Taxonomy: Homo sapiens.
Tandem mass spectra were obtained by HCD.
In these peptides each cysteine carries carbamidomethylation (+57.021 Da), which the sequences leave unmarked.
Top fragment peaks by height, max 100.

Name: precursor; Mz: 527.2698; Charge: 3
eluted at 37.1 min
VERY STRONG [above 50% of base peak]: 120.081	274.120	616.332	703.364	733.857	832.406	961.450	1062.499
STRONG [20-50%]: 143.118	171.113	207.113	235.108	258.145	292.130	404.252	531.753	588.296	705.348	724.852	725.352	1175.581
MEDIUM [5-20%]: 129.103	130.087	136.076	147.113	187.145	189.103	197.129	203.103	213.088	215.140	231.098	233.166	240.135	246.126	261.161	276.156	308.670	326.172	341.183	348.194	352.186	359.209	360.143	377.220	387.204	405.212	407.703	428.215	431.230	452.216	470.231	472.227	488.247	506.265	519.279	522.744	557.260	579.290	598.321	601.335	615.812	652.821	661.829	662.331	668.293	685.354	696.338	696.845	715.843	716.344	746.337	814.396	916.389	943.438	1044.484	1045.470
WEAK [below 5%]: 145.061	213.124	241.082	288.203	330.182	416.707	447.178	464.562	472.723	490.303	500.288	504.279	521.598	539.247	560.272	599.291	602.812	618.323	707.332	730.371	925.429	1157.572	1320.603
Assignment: LGSFLTEESPDKEK
Reliability: 0.99
Elemental formula: C69H110N16O26; Intensity explained: 88%; Protein: Rho guanine nucleotide exchange factor 35 (ARHGEF35, A5YM69); Position in protein: 466-479; Protein's organism: Homo sapiens; Observed mass: 1578.788 Da
Assignments:
m/z 1062.50: y9
m/z 733.86: y13++
m/z 616.33: y5
m/z 703.36: y6
m/z 120.08: imm(F)
m/z 961.45: y8
m/z 274.12: internal-GSF-H2O
m/z 832.41: y7
m/z 588.30: y10++
m/z 171.11: b2
m/z 207.11: internal-SF-CO
m/z 531.75: y9++
m/z 705.35: y12++
m/z 235.11: internal-SF
m/z 404.25: y3
m/z 725.35: y13-H2O++ isotope
m/z 724.85: y13-H2O++
m/z 292.13: internal-GSF
m/z 258.15: b3
m/z 1175.58: y10
m/z 143.12: a2
m/z 662.33: y11++ isotope
m/z 233.17: internal-FL-CO
m/z 814.40: y7-H2O
m/z 661.83: y11++
m/z 341.18: internal-PDK
m/z 147.11: y1
m/z 129.10: y1-H2O
m/z 308.67: y5++
m/z 405.21: b4
m/z 943.44: y8-H2O
m/z 231.10: internal-TE
m/z 1044.48: y9-H2O
m/z 276.16: y2
m/z 240.14: b3-H2O
m/z 352.19: y6++
m/z 377.22: a4
m/z 472.23: y8-H2O++
m/z 203.10: internal-TE-CO
m/z 215.14: internal-LT
m/z 387.20: b4-H2O
m/z 519.28: y4
m/z 579.29: y10-H2O++
m/z 407.70: y7-H2O++
m/z 213.09: internal-PD
m/z 261.16: internal-FL
m/z 685.35: y6-H2O
m/z 187.15: internal-LT-CO
m/z 696.85: y12-H2O++ isotope
m/z 130.09: y1-NH3
m/z 348.19: internal-SFL
m/z 1045.47: y9-NH3
m/z 522.74: y9-H2O++
m/z 696.34: y12-H2O++
m/z 428.22: internal-SPDK
m/z 598.32: y5-H2O
m/z 360.14: internal-TEE
m/z 652.82: b12++
m/z 601.34: b6-H2O
m/z 197.13: internal-LT-H2O
m/z 330.18: internal-SFL-H2O
m/z 500.29: b5-H2O
m/z 1157.57: y10-H2O
m/z 521.60: precursor-NH3+++
m/z 145.06: internal-GS
m/z 416.71: y7++